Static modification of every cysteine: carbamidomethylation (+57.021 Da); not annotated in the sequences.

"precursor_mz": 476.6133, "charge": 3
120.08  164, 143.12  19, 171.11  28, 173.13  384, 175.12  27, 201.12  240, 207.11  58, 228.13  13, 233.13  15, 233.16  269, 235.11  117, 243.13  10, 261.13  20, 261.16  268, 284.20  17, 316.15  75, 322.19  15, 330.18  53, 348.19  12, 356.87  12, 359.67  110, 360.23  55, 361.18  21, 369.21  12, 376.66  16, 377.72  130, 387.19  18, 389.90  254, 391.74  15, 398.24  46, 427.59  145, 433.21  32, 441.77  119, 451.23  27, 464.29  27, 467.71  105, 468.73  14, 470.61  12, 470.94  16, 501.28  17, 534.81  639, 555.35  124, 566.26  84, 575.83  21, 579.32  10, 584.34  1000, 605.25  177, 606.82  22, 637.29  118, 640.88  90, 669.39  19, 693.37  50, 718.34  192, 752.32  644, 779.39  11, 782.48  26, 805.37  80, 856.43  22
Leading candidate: FLVWKPRPASAR
Reliability: 99%
Chemical formula: C68H106N20O14
Mass error: -1.2 ppm
Bond coverage: 7 of 11
Neutral mass: 1426.818 Da
Residues the ladder does not order: P6-R7, P8-A11
Ion assignments:
y1 175.12
y5 501.28
y7(2+) 377.72
y8(2+) 441.77
y9(2+) 534.81
y9(3+) 356.87
y10(2+) 584.34
y10(3+) 389.90
y11(2+) 640.88
y11(3+) 427.59
b2 261.16
b3 360.23
b7(2+) 464.29
y10-17(2+) 575.83
a2 233.16
parent-18(3+) 470.61
parent-17(3+) 470.94
F immonium 120.08
Probably mixed in: SLDADEFR/2 at m/z 476.72, with b2 201.12, b3 316.15, y2 322.19, b4 387.19, y3 451.23, y4 566.26, y5 637.29, y6 752.32

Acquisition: Sample details: run type: standard. The method of fragmentation was HCD. The peptides are synthetic standards.